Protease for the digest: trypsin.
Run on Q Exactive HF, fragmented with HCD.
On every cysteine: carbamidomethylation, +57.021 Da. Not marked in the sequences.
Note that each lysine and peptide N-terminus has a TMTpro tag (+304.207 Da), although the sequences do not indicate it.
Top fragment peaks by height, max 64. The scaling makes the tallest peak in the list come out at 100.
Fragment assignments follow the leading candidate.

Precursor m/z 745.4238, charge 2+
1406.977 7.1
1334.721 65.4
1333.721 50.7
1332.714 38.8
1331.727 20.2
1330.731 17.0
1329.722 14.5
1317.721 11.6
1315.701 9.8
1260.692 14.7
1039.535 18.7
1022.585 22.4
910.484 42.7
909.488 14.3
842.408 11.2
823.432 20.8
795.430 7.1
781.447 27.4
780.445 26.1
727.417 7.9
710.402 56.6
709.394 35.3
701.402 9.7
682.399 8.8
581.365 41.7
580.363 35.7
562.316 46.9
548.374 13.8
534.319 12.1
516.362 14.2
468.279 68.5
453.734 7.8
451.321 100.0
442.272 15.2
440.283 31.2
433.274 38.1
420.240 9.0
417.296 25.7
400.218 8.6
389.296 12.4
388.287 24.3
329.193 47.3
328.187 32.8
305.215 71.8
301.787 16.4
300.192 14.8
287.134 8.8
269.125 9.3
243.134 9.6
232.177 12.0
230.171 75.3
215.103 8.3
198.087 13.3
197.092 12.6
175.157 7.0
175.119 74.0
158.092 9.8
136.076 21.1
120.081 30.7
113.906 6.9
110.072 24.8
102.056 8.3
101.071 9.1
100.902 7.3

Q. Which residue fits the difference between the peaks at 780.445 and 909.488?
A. The gap is 129.043, which matches glutamate (E), residue mass 129.043.

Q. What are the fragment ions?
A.
y1 +K: 451.321
y2 +E: 580.363
y3 +E: 709.394
y4 +A: 780.445
y5 +E: 909.488
y6 +L: 1022.585
b1 +Y: 468.279
b2 +L: 581.365
b3 +E: 710.402
b4 +A: 781.447
b5 +E: 910.484
b6 +E: 1039.535
a1: 440.283
imm E: 102.056
imm Y: 136.076
intact tag: 305.215

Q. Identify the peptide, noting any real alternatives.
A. YLEAEEK (secure)

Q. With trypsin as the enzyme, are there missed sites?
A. No, none.

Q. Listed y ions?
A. y1, y2, y3, y4, y5 and y6.